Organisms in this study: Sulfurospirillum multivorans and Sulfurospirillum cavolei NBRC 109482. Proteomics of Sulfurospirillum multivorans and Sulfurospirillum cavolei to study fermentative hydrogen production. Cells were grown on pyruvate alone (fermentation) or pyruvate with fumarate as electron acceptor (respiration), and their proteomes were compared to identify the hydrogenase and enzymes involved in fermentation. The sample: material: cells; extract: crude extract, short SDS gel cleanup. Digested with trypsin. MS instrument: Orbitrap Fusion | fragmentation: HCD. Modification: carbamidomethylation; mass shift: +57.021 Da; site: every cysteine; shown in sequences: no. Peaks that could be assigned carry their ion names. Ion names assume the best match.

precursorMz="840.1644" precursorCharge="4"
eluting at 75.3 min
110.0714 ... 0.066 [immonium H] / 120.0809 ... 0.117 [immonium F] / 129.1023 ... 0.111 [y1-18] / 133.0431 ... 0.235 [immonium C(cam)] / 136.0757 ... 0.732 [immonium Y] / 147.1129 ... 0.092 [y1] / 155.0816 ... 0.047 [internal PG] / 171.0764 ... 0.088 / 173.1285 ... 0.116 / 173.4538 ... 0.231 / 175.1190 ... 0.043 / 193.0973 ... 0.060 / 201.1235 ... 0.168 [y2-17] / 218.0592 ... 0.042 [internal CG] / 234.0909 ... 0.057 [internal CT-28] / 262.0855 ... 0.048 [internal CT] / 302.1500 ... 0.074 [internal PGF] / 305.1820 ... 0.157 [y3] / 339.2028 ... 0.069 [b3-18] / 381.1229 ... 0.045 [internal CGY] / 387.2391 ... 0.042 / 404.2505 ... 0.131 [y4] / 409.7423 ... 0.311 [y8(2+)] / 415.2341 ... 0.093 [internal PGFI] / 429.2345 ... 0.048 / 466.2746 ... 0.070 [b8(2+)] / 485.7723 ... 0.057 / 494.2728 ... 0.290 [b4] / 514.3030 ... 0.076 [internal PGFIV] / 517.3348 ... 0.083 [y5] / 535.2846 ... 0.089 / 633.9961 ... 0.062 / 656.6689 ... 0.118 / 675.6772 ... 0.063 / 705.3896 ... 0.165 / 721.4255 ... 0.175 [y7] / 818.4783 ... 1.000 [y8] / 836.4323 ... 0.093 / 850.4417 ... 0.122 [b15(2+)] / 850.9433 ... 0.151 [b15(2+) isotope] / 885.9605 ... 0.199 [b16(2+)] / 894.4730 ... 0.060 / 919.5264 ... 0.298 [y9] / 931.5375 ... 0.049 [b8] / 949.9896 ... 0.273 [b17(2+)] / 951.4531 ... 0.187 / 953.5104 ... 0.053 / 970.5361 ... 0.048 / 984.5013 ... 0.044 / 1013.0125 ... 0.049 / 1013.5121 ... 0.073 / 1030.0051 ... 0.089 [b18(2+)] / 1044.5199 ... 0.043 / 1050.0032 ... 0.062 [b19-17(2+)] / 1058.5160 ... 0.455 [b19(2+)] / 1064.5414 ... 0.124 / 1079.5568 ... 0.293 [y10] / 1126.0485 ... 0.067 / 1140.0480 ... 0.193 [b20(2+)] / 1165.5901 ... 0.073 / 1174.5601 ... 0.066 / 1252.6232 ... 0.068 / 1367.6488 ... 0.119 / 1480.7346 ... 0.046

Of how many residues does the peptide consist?
Number of residues: 30.

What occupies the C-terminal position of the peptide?
The residue is lysine (K).

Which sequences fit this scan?
1) DKLHPLQVSWMVHGAAQCGYCTPGFIVSAK (prob. 99%)